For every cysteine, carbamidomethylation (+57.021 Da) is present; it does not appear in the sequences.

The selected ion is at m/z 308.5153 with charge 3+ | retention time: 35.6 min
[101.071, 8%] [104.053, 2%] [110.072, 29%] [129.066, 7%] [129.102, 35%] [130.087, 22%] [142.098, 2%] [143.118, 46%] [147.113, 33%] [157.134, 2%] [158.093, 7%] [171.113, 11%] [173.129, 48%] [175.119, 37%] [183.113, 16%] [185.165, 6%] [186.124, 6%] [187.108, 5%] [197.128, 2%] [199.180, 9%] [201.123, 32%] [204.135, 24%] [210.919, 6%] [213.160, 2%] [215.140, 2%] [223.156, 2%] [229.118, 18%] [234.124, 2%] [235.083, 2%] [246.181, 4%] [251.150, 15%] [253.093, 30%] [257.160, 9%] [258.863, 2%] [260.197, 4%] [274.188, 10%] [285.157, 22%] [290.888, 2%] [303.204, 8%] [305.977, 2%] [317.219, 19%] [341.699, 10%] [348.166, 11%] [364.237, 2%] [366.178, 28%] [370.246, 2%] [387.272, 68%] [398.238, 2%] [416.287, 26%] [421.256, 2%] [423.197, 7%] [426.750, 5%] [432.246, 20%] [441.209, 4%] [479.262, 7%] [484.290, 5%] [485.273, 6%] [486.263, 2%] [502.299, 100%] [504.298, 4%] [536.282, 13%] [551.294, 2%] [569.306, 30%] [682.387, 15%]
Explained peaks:
m/z 147.113: y(1)+
m/z 204.135: y(2)+
m/z 317.219: y(3)+
m/z 432.246: y(4)+
m/z 569.306: y(5)+
m/z 285.157: y(5)++
m/z 682.387: y(6)+
m/z 341.699: y(6)++
m/z 398.238: y(7)++
m/z 426.750: y(8)++
m/z 129.066: b(2)+
m/z 129.102: y(1)-H2O+
m/z 130.087: y(1)-NH3+
m/z 186.124: y(2)-H2O+
m/z 187.108: y(2)-NH3+
m/z 551.294: y(5)-H2O+
m/z 101.071: a(2)+
m/z 364.237: int(LLH)
m/z 366.178: int(LHD)
m/z 421.256: int(GLLH)
m/z 423.197: int(HDIG)
m/z 479.262: int(LLHD)
m/z 110.072: H immonium
What it could be: {"AGLLHDIGK": 0.99}
Modified residues: none | Molecular formula: C41H70N12O12 | Monoisotopic mass: 922.5236 Da | Precursor error: +0.5 ppm | Matched intensity: 37% | Bond coverage: 8 of 8 | Source protein: Ribonuclease Y (rny, Q18BJ3) | Position in protein: 357-365 | Organism: Clostridioides difficile | Observed mass: 922.524 Da

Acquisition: Organism(s): Clostridioides difficile 630. Experimental condition: strain: 630; material: spores; extract: total spore proteins, urea 8 M. Digestion was done with trypsin. Instrument: Q Exactive HF; fragmentation: HCD.